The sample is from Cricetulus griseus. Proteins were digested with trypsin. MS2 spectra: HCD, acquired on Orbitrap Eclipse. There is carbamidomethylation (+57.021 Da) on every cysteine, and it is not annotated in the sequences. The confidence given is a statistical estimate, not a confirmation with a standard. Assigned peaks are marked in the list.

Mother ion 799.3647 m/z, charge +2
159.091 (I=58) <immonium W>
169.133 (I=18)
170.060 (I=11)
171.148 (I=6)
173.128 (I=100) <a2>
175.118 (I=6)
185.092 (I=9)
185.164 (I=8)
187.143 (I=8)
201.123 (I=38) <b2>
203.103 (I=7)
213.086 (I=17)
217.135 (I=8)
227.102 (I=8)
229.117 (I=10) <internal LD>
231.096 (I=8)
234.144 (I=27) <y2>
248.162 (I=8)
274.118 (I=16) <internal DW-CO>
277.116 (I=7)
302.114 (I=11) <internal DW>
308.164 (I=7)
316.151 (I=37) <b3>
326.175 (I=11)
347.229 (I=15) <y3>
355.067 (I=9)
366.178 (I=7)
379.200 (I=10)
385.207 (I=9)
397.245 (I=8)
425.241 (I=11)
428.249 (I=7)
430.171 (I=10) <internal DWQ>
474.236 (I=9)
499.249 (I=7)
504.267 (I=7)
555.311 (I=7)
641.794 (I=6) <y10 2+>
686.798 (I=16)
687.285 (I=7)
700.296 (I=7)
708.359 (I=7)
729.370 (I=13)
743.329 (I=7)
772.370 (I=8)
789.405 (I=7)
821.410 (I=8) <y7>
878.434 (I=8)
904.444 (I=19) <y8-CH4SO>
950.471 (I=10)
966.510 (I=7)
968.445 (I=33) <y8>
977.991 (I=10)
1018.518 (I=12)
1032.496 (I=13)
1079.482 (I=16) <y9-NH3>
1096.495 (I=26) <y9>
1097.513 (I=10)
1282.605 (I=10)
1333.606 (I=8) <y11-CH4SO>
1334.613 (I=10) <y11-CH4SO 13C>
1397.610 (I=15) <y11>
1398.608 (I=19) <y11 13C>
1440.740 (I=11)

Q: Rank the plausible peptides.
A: SLDWQM(ox)DMDLLSK [0.90]; else SLDWQMDM(ox)DLLSK [0.05]
These differ only in where the modification sits.